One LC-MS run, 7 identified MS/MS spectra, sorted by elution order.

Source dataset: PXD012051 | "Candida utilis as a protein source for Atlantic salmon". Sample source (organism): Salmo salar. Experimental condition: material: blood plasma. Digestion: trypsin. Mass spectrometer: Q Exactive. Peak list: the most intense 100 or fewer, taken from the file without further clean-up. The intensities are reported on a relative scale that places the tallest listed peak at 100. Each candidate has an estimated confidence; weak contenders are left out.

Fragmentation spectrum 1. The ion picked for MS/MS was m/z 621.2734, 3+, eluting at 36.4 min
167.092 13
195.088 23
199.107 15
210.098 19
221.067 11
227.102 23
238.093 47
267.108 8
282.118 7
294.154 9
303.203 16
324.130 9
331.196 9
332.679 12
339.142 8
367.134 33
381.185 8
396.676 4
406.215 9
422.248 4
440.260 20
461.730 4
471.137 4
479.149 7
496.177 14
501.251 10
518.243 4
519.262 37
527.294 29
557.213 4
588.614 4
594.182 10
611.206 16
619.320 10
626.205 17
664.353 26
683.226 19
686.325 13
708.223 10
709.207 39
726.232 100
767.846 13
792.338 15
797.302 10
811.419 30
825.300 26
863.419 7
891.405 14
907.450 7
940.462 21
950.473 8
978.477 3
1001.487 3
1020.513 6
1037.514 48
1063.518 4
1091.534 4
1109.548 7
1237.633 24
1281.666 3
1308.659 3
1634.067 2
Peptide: [Carbamyl]-GHEEDDVPEFHSHGVK
Confidence: 0.90
Precursor error: -2.3 ppm | Intensity explained: 68% | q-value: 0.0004 | Residues whose order the peaks leave open: G1-H2, G14-K16
Annotation: 167.092 [int(HG-CO)], 195.088 [int(HG)], 199.107 [int(PE-CO)], 210.098 [a2], 227.102 [int(PE)], 238.093 [b2], 267.108 [int(HE)], 282.118 [int(SHG)], 294.154 [int(HGV)], 303.203 [y3], 332.679 [y6²⁺], 339.142 [a3], 367.134 [b3], 381.185 [int(SHGV)], 406.215 [y7²⁺], 422.248 [y4-H2O], 440.260 [y4], 461.730 [y8-H2O²⁺], 496.177 [b4], 519.262 [y9²⁺], 527.294 [y5], 611.206 [b5], 664.353 [y6], 708.223 [b6-H2O], 726.232 [b6], 797.302 [a7], 811.419 [y7], 825.300 [b7], 940.462 [y8], 1037.514 [y9]

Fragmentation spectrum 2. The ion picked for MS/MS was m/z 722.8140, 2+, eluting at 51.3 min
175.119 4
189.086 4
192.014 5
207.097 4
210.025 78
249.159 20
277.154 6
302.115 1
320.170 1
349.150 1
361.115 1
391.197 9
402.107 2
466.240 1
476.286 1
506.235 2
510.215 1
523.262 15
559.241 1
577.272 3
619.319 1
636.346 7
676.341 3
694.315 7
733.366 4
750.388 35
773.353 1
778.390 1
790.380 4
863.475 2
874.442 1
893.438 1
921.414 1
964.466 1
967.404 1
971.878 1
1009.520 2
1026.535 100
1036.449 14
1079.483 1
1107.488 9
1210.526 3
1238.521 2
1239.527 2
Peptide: YRQEVNMDAMST
Confidence: 0.90
Precursor error: +0.8 ppm | Intensity explained: 14% | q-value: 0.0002 | Residues whose order the peaks leave open: Y1-R2, Q3-E4, S11-T12
Annotation: 189.086 [y2-H2O], 207.097 [y2], 320.170 [b2], 510.215 [b8-NH3²⁺], 577.272 [b4], 676.341 [b5], 773.353 [b6-NH3], 790.380 [b6], 921.414 [b7], 1036.449 [b8], 1107.488 [b9], 1210.526 [a10], 1238.521 [b10], 1239.527 [b10 M+1]

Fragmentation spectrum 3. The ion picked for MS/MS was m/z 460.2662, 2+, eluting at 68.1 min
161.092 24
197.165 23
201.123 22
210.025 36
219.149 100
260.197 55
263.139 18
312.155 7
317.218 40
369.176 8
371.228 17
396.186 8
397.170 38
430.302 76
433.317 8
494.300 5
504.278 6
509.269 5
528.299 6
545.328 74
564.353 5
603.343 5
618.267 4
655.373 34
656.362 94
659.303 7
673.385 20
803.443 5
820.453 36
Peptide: VFQN[Deamidated]LGLK
Confidence: 0.99
Precursor error: +0.4 ppm | Intensity explained: 64% | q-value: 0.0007 | Residues whose order the peaks leave open: L7-K8
Annotation: 219.149 [a2], 260.197 [y2], 317.218 [y3], 430.302 [y4], 528.299 [y5-NH3], 545.328 [y5], 656.362 [y6-NH3], 673.385 [y6], 820.453 [y7]

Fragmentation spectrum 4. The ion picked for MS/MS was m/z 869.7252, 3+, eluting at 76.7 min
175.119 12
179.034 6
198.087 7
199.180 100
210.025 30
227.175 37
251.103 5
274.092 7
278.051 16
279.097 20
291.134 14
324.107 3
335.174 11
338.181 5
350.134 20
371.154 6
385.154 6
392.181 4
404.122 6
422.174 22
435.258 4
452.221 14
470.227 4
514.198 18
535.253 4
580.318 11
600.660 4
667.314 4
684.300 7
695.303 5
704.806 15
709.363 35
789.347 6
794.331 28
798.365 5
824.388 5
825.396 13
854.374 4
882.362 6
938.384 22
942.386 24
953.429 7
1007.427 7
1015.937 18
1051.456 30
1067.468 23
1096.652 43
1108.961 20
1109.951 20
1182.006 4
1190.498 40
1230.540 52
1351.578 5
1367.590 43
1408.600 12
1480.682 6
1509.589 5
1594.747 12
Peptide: LIYDAFC[Carbamidomethyl]ENLHYNEDEKNYR as its M+1 isotope
Confidence: 0.99
Intensity explained: 64% | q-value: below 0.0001 | Residues whose order the peaks leave open: C7-E8
Annotation: 175.119 [y1], 199.180 [a2], 227.175 [b2], 251.103 [int(YD-CO)], 279.097 [int(YD)], 338.181 [y2], 350.134 [int(YDA)], 392.181 [int(IYD)], 404.122 [int(C[Carbamidomethyl]EN)], 452.221 [y3], 535.253 [int(EKNY)], 580.318 [y4], 684.300 [y10²⁺], 709.363 [y5], 789.347 [y12-NH3²⁺], 824.388 [y6], 825.396 [y6 M+1], 942.386 [y14²⁺], 953.429 [y7], 1007.427 [y15-NH3²⁺], 1015.937 [y15²⁺], 1051.456 [y16²⁺], 1067.468 [y8], 1108.961 [y17²⁺], 1182.006 [y18-NH3²⁺], 1190.498 [y18²⁺], 1230.540 [y9], 1367.590 [y10], 1480.682 [y11], 1594.747 [y12]

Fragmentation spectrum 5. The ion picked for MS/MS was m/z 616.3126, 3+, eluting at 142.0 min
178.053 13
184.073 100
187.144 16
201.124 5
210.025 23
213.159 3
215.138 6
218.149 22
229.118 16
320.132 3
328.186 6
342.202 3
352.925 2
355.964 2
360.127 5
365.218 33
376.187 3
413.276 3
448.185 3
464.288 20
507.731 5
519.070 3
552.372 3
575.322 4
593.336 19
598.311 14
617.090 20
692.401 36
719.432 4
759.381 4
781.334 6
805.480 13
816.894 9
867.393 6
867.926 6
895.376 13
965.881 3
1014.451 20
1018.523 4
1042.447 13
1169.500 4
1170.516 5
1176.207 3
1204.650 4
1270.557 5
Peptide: LTDNSLDNFLVEVFAK, carrying a sodium ion in place of a proton (+21.982 Da) at an undetermined site
Confidence: 0.90
Annotation: 187.144 [a2], 201.124 [y2-NH3], 213.159 [int(LV)], 215.138 [b2], 218.149 [y2], 229.118 [int(VE)], 328.186 [int(VEV)], 342.202 [int(LVE)], 365.218 [y3], 376.187 [int(EVF)], 464.288 [y4], 575.322 [y5-H2O], 593.336 [y5], 692.401 [y6], 759.381 [y13²⁺], 781.334 [b7], 805.480 [y7], 816.894 [y14²⁺], 895.376 [b8], 1014.451 [a9], 1042.447 [b9]

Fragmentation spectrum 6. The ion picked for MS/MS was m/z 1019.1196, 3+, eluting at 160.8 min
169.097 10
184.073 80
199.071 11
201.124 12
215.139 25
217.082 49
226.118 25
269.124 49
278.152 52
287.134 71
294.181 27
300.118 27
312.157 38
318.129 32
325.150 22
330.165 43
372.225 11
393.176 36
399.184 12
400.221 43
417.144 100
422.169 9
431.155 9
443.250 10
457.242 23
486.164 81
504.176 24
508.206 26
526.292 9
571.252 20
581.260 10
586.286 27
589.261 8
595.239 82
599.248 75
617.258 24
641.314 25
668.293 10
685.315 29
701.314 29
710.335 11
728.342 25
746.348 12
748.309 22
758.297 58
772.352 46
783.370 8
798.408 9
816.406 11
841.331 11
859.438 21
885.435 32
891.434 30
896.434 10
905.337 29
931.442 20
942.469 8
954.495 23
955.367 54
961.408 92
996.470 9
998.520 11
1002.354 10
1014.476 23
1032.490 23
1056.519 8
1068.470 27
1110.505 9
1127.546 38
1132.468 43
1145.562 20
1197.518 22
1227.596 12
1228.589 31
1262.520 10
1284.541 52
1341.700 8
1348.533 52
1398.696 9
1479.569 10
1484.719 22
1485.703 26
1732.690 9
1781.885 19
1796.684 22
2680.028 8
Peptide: ASQLSSELDTLITDTMSELNM[Oxidation]YSDDMK as its M+1 isotope
Confidence: 0.99
Intensity explained: 42% | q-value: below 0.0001 | Residues whose order the peaks leave open: A1-Q3, S6-L8, T13-T15, S17-E18, L19-N20, M26-K27
Annotation: 269.124 [b3-H2O], 278.152 [y2], 287.134 [b3], 300.118 [int(TDT-H2O)], 312.157 [int(SEL-H2O)], 318.129 [int(TDT)], 330.165 [int(SEL)], 372.225 [a4], 393.176 [y3], 400.221 [b4], 443.250 [int(LDTL)], 508.206 [y4], 595.239 [y5], 685.315 [b7-H2O], 758.297 [y6], 798.408 [b8-H2O], 816.406 [b8], 841.331 [y7-CH4SO], 905.337 [y7], 931.442 [b9], 1002.354 [y8-NH3], 1014.476 [b10-H2O], 1032.490 [b10], 1127.546 [b11-H2O], 1132.468 [y9], 1145.562 [b11], 1284.541 [y22²⁺], 1341.700 [b13-H2O], 1348.533 [y11], 1479.569 [y12], 1732.690 [y15-CH4SO], 1796.684 [y15]

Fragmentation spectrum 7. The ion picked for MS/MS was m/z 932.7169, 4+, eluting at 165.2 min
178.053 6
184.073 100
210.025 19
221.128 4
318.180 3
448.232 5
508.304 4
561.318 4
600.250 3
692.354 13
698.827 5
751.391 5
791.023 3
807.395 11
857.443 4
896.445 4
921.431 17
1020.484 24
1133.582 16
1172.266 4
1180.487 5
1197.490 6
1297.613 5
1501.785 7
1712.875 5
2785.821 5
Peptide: TFDNSAFEVDAVVFAMGLVPNPSALLVNDMLAMAR as its M+2 isotope
Confidence: 0.85
Intensity explained: 43% | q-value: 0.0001 | Residues whose order the peaks leave open: T1-A11, V12-V19, P20-N21, P22-L25, A32-R35
Annotation: 221.128 [a2], 318.180 [int(VFA)], 448.232 [y4], 561.318 [y5], 692.354 [y6], 751.391 [y14²⁺], 807.395 [y7], 921.431 [y8], 1020.484 [y9], 1133.582 [y10], 1180.487 [b11-NH3], 1197.490 [b11], 1501.785 [y14], 1712.875 [y16]